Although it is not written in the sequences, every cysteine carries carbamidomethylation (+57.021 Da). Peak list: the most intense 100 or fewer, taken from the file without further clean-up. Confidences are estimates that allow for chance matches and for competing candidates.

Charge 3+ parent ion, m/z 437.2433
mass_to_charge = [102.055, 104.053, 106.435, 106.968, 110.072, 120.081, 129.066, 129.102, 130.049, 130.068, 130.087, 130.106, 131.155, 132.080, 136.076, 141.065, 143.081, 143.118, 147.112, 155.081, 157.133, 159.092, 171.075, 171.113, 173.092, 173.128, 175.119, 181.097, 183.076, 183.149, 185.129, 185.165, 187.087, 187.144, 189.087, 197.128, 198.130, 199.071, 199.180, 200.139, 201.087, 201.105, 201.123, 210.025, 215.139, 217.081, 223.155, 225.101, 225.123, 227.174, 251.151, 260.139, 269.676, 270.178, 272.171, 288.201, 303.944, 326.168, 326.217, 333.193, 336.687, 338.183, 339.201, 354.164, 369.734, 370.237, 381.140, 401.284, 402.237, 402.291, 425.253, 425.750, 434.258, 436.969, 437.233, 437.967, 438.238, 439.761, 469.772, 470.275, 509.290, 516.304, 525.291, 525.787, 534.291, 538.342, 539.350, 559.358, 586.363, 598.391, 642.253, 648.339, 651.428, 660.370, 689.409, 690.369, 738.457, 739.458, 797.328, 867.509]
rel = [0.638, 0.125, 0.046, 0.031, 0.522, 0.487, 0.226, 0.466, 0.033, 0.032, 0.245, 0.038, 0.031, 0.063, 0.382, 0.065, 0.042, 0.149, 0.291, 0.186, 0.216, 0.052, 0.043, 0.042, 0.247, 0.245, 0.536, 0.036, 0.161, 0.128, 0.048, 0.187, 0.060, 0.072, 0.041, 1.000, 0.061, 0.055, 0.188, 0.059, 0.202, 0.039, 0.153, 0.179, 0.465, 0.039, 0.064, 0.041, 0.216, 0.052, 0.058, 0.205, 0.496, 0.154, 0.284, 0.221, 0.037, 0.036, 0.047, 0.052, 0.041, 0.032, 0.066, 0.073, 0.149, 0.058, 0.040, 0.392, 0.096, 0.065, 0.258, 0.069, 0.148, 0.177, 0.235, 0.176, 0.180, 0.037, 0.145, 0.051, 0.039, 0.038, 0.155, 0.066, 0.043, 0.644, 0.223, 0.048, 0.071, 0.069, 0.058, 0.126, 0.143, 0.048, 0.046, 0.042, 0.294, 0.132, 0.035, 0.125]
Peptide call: ELEAESIHIIR
Certainty: very strong
Mods: none | Formula: C57H96N16O19 | Theoretical neutral mass: 1308.7038 Da | Share of listed intensity explained: 51% | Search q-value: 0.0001 | Observed mass: 1308.708 Da
Annotated peaks:
* 102.055 = a1
* 110.072 = imm H
* 173.092 = internal EA-CO
* 173.128 = internal SI-CO
* 175.119 = y1
* 183.076 = internal EA-H2O
* 189.087 = internal ES-CO
* 199.071 = internal ES-H2O
* 199.180 = internal II-CO
* 201.087 = internal EA
* 201.123 = internal SI
* 215.139 = a2
* 217.081 = internal ES
* 223.155 = internal IH-CO
* 225.123 = b2-H2O
* 227.174 = internal II
* 251.151 = internal IH
* 269.676 = y4++
* 270.178 = y4++ isotope
* 288.201 = y2
* 326.217 = y5++
* 338.183 = internal SIH
* 354.164 = b3-H2O
* 369.734 = y6++
* 370.237 = y6++ isotope
* 401.284 = y3
* 402.291 = y3 isotope
* 425.253 = y7-H2O++
* 434.258 = y7++
* 469.772 = y8++
* 470.275 = y8++ isotope
* 525.291 = y9-H2O++
* 534.291 = y9++
* 538.342 = y4
* 539.350 = y4 isotope
* 651.428 = y5
* 738.457 = y6
* 739.458 = y6 isotope
* 867.509 = y7

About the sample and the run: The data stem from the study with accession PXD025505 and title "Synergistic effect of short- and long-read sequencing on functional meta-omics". Conditions of this sample: organism: human gut metagenome; material: feces; clinical group: healthy; extract: protein fraction from sequential DNA/RNA/protein extraction, in-gel tryptic digest. Enzyme: trypsin. The instrument was Q Exactive HF.